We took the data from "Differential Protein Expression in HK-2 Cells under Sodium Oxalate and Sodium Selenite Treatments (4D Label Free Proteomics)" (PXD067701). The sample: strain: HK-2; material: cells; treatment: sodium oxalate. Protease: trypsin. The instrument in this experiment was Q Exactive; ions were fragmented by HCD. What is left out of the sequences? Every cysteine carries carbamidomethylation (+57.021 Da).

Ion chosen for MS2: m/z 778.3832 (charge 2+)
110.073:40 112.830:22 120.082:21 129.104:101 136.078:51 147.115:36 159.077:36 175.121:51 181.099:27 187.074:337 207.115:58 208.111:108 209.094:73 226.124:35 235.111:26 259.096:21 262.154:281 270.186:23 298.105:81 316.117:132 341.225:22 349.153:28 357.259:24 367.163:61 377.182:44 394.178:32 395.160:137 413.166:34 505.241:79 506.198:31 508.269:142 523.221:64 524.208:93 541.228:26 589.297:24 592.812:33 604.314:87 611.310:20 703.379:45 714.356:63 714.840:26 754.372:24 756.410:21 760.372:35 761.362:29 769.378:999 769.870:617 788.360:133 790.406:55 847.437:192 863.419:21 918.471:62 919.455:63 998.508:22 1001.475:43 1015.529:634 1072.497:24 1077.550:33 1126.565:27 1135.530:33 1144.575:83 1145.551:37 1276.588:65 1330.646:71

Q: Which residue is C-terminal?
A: Arginine, R.

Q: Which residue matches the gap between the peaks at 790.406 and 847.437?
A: Gap: 57.031 | Match: glycine (G) | Residue mass: 57.021

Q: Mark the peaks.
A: 159.077 internal GE-CO; 175.121 y1; 187.074 internal GE; 208.111 b2-H2O; 209.094 b2-NH3; 226.124 b2; 259.096 internal EE; 262.154 y2; 298.105 internal GEE-H2O; 316.117 internal GEE; 377.182 y3; 394.178 b4-H2O; 395.160 b4-NH3; 505.241 y4; 508.269 y10^2; 523.221 b5-H2O; 524.208 b5-NH3; 541.228 b5; 604.314 y5; 703.379 y6; 714.356 y14^2; 769.378 prec-H2O^2; 769.870 prec-NH3^2; 790.406 y7; 847.437 y8; 918.471 y9; 998.508 y10-NH3; 1015.529 y10; 1126.565 y11-H2O; 1144.575 y11; 1276.588 b13-H2O; 1330.646 y13

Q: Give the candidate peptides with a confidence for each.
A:
1. QPGEEPAGSVVQDSR 99%

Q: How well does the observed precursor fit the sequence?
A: Expected m/z 778.3710; deviation +15.7 ppm.

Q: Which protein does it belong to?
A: Ubiquitin carboxyl-terminal hydrolase isozyme L5 (UCHL5, Q9Y5K5), residues 59 to 73.

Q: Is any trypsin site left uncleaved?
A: No.

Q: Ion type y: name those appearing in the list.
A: y1, y2, y3, y4, y5, y6, y7, y8, y9, y10, y11, y13 and y14.